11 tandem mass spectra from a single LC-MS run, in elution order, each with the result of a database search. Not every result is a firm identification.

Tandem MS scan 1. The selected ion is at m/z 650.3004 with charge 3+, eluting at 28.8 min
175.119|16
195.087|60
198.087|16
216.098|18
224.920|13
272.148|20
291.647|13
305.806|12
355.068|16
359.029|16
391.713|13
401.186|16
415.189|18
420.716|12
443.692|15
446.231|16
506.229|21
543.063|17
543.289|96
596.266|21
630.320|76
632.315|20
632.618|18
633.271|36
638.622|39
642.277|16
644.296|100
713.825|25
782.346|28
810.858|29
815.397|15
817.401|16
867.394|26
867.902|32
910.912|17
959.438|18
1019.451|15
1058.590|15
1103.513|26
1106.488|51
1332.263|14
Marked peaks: 175.119 is y1, 446.231 is y4, 543.289 is y5, 272.148 is y5++, 630.320 is y6, 815.397 is y8, 959.438 is y10, 1103.513 is y12, 713.825 is y15++, 782.346 is y16++, 810.858 is y17++, 867.394 is y18++, 910.912 is y19++, 216.098 is b2, 596.266 is b13++, 198.087 is b2-H2O, 506.229 is b5-NH3, 415.189 is b8-NH3++, 443.692 is b9-NH3++, 644.296 is precursor-H2O+++, 195.087 is GH internal, 867.902 is y18++ isotope
Candidates, best first:
- QSLGHGQ(+0.98)HGSGSGQSPSPSR (confidence 0.95)
Modified residues: deamidation on Q7
Molecular formula: C77H121N29O31
Matched intensity: 66%
Bond coverage: 13 of 19
Neutral mass: 1947.879 Da

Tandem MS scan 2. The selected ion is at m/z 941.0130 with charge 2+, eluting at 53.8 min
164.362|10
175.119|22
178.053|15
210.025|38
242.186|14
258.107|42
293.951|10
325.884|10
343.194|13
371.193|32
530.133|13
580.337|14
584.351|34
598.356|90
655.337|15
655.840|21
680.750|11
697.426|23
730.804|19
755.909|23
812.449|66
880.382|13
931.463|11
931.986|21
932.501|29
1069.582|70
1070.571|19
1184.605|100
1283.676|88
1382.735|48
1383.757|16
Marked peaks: 175.119 is y1, 584.351 is y5, 1069.582 is y11, 1184.605 is y12, 1283.676 is y13, 1382.735 is y14, 755.909 is y15++, 258.107 is b3, 371.193 is b4, 598.356 is b6, 697.426 is b7, 812.449 is b8, 580.337 is b6-H2O, 932.501 is precursor-NH3++, 242.186 is LK internal
Candidates, best first:
- AGELKVVN(+0.98)GAAASQPPSKR (confidence 0.90)
Modified residues: deamidation on N8
Molecular formula: C80H137N25O27
Matched intensity: 73%
Bond coverage: 8 of 18
Neutral mass: 1880.011 Da

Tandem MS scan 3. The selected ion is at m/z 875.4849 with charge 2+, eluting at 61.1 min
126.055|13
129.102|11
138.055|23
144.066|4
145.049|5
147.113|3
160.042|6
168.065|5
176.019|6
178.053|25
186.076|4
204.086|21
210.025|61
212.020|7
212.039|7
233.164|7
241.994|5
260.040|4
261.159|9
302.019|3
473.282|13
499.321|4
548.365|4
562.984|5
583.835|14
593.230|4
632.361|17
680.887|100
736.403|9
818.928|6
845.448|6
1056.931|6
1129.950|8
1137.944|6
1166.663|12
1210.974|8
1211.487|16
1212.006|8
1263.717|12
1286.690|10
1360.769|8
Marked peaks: 473.282 is y5, 1166.663 is y11, 583.835 is y11++, 1263.717 is y12, 632.361 is y12++, 1360.769 is y13, 680.887 is y13++, 261.159 is b2, 736.403 is y14-H2O++, 233.164 is a2
Candidates, best first:
- IFEPPPPKKQN(+0.98)GAIGR (confidence 0.90)
Modified residues: deamidation on N11
Molecular formula: C80H128N22O22
Matched intensity: 40%
Bond coverage: 5 of 15
Neutral mass: 1748.955 Da

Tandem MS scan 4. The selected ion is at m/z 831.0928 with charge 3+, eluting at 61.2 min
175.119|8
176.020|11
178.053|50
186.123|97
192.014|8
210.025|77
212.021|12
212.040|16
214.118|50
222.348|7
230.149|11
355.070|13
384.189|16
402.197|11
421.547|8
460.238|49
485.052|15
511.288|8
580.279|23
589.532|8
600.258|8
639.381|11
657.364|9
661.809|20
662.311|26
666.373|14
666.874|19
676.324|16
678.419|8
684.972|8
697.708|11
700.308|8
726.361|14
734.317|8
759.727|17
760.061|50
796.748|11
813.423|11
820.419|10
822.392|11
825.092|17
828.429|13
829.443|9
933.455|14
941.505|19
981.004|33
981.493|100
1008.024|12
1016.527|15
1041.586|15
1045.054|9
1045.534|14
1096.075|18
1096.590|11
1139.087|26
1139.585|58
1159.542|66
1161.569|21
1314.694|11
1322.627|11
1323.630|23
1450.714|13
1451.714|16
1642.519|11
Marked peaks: 460.238 is y4, 676.324 is y6, 933.455 is y8, 1159.542 is y10, 580.279 is y10++, 1322.627 is y11, 661.809 is y11++, 1450.714 is y12, 981.004 is y17++, 1045.054 is y18++, 1139.087 is y20++, 759.727 is y20+++, 214.118 is b2, 402.197 is b4, 828.429 is b8, 941.505 is b9, 666.373 is b12++, 384.189 is b4-H2O, 1314.694 is b12-NH3, 657.364 is b12-H2O++, 186.123 is a2, 825.092 is precursor-NH3+++, 230.149 is TK internal, 511.288 is PSNIV internal, 639.381 is PSNIVK internal, 662.311 is y11++ isotope, 666.874 is b12++ isotope, 760.061 is y20+++ isotope, 1139.585 is y20++ isotope, 1323.630 is y11 isotope, 1451.714 is y12 isotope
Candidates, best first:
- NVSTKPSNIVKYPEKESEPSEK isolated at M+1 (confidence 0.35)
Neutral mass: 2490.257 Da (M+1 peak)

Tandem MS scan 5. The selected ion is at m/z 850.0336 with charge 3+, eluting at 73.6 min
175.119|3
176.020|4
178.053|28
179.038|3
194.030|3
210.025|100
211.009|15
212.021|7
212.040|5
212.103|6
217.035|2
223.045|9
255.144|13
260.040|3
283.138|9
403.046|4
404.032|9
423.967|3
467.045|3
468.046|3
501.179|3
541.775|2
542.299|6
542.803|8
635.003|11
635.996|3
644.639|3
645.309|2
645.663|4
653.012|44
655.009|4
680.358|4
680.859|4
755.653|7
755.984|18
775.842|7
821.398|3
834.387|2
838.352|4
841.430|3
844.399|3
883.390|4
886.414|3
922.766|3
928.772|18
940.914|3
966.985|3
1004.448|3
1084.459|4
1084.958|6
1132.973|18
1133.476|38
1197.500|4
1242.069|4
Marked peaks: 175.119 is y1, 775.842 is y13++, 1004.448 is y17++, 1084.459 is y18++, 1132.973 is y19++, 212.103 is b3, 283.138 is b4, 255.144 is a4, 1084.958 is y18++ isotope, 1133.476 is y19++ isotope
Candidates, best first:
- GPGAPC(+57.02)QDVDEC(+57.02)ARSPPPC(+57.02)TYGR isolated at M+1 (confidence 0.90)
Modified residues: carbamidomethylation on C6, carbamidomethylation on C12 and carbamidomethylation on C19
Molecular formula: C103H159N33O37S3
Matched intensity: 22%
Bond coverage: 6 of 22
Neutral mass: 2547.079 Da (M+1 peak)

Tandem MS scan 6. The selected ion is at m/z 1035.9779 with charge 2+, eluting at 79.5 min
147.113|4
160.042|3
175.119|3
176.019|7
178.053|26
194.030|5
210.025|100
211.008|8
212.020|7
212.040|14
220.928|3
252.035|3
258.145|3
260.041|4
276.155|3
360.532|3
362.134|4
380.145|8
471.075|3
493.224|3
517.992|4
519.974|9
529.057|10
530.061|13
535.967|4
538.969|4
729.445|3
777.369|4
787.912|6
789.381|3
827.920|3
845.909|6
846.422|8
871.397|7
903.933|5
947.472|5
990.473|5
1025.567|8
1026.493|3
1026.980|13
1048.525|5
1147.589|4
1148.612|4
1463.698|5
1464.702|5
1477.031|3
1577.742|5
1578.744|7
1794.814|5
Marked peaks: 147.113 is y1, 276.155 is y2, 777.369 is y6, 947.472 is y8, 1048.525 is y9, 1147.589 is y10, 1463.698 is y13, 1577.742 is y14, 789.381 is y14++, 845.909 is y15++, 380.145 is b3, 493.224 is b4, 1578.744 is b14, 1794.814 is b16, 258.145 is y2-H2O, 362.134 is b3-H2O, 1026.493 is precursor-H2O++, 1026.980 is precursor-NH3++, 1464.702 is y13 isotope
Candidates, best first:
- YTDLNSNDVTGLRESEEK isolated at M+1 (confidence 0.85)
Modified residues: none
Molecular formula: C85H136N24O36
Matched intensity: 25%
Bond coverage: 10 of 17
Neutral mass: 2069.941 Da (M+1 peak)

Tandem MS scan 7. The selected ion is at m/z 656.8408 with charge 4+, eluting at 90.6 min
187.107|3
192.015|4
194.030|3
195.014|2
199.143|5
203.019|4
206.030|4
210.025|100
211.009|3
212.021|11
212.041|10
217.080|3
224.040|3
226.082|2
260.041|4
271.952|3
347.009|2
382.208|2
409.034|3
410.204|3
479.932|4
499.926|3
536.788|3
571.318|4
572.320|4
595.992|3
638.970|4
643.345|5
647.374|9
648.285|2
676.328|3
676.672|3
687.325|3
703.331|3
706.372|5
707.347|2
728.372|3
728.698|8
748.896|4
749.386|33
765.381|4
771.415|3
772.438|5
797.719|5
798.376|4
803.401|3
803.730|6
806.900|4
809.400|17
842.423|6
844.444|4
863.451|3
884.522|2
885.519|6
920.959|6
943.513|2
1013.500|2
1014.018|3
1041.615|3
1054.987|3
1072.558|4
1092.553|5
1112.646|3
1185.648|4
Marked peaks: 1072.558 is y8, 536.788 is y8++, 643.345 is y10++, 749.386 is y12++, 499.926 is y12+++, 806.900 is y13++, 863.451 is y14++, 920.959 is y15++, 1013.500 is y17++, 1092.553 is y19++, 728.698 is y19+++, 809.400 is y21+++, 842.423 is y22+++, 199.143 is b2, 798.376 is y13-NH3++
Candidates, best first:
- VVNQGTGKDLDPN(+0.98)NVIIEQEERR (confidence 0.85)
Modified residues: deamidation on N13
Molecular formula: C109H182N34O41
Matched intensity: 28%
Bond coverage: 10 of 22
Neutral mass: 2623.334 Da

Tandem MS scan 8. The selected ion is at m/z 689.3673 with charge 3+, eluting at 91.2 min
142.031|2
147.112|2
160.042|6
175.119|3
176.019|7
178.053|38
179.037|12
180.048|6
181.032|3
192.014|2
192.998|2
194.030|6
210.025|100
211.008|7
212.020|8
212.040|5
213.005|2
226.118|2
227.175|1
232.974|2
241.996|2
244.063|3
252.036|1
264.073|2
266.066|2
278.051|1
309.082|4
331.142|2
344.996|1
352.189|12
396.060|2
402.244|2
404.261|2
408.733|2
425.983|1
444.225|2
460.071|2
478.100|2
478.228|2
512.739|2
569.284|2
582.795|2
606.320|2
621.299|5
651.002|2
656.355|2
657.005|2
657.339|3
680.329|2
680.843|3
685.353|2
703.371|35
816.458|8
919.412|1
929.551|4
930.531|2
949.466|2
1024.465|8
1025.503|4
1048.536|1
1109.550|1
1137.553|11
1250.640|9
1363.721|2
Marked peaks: 175.119 is y1, 404.261 is y3, 606.320 is y5, 703.371 is y6, 352.189 is y6++, 816.458 is y7, 408.733 is y7++, 621.299 is b5, 1024.465 is b10, 512.739 is b10++, 1137.553 is b11, 569.284 is b11++, 1250.640 is b12, 1363.721 is b13
Candidates, best first:
- TRTFN(+0.98)TSTGGLLLPSDTKR (confidence 0.85)
Modified residues: deamidation on N5
Molecular formula: C88H148N26O31
Matched intensity: 27%
Bond coverage: 8 of 18
Neutral mass: 2065.080 Da

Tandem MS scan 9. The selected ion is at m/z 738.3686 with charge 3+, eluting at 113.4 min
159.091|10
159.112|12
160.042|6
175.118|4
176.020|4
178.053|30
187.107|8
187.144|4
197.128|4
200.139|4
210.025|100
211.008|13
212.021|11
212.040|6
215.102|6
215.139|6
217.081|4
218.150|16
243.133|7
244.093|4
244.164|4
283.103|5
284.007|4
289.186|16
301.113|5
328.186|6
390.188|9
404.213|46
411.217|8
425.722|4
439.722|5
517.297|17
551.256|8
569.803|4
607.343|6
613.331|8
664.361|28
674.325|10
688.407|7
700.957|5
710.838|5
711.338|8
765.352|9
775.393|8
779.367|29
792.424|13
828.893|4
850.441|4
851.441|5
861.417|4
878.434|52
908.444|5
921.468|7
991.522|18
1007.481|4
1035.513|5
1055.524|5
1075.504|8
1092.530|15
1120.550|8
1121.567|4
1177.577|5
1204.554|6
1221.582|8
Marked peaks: 218.150 is y2, 551.256 is b5, 779.367 is b7, 390.188 is b7++, 878.434 is b8, 439.722 is b8++, 991.522 is b9, 1120.550 is b10, 1177.577 is b11, 710.838 is b13++, 200.139 is y2-H2O, 1075.504 is y10-H2O, 1204.554 is y11-H2O, 861.417 is b8-NH3, 850.441 is a8, 283.103 is EGN-H2O internal, 301.113 is EGN internal, 328.186 is IN(+0.98)V internal, 711.338 is b13++ isotope
Candidates, best first:
- LGEHNIN(+0.98)VLEGNEQFVNSAK (confidence 0.70)
- LGEHNIDVLEGGEQFIDAEK (confidence 0.10)
- LGEHN(+0.98)INVLEGNEQFVNSAK (confidence 0.05)
Neutral mass: 2212.084 Da

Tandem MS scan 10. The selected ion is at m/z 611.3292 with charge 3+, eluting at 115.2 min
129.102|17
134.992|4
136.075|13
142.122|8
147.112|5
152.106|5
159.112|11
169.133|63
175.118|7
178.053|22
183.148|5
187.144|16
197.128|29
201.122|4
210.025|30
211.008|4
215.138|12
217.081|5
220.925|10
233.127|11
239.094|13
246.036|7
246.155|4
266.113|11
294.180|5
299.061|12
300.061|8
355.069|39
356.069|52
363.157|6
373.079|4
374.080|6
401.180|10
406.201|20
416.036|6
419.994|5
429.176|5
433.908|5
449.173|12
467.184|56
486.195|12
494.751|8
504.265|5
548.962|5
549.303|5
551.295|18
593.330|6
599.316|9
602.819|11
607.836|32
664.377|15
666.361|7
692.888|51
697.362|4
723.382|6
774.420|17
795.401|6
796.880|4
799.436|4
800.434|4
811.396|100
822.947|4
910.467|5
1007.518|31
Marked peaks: 175.118 is y1, 246.155 is y2, 494.751 is y8++, 551.295 is y9++, 607.836 is y10++, 664.377 is y11++, 692.888 is y12++, 774.420 is y13++, 822.947 is y14++, 266.113 is b3-H2O, 429.176 is b4-H2O, 486.195 is b5-H2O, 136.075 is Imm-Y
Candidates, best first:
- EGPYGLIIC(+57.02)PSRELAR isolated at M+1 (confidence 0.90)
Modified residues: carbamidomethylation on C9
Molecular formula: C80H131N23O24S
Matched intensity: 21%
Bond coverage: 9 of 15
Neutral mass: 1830.966 Da (M+1 peak)

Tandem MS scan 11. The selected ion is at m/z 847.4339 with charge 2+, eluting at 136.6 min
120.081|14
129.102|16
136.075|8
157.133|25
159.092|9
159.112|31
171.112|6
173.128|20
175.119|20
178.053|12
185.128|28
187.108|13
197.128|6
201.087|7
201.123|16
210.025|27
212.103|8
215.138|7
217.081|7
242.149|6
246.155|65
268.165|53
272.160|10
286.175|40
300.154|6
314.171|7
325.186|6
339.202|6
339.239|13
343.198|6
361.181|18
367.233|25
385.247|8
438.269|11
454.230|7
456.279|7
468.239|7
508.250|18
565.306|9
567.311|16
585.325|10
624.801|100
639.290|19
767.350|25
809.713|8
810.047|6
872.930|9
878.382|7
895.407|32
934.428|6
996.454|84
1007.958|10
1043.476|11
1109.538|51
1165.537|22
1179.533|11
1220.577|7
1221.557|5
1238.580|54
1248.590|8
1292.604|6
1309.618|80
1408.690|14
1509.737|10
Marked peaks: none
Candidates, best first: no peptide assigned
Neutral mass: 1692.853 Da

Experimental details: Organisms in this study: Homo sapiens and Mus musculus. Cleaved with trypsin. The peptides were measured on Q Exactive.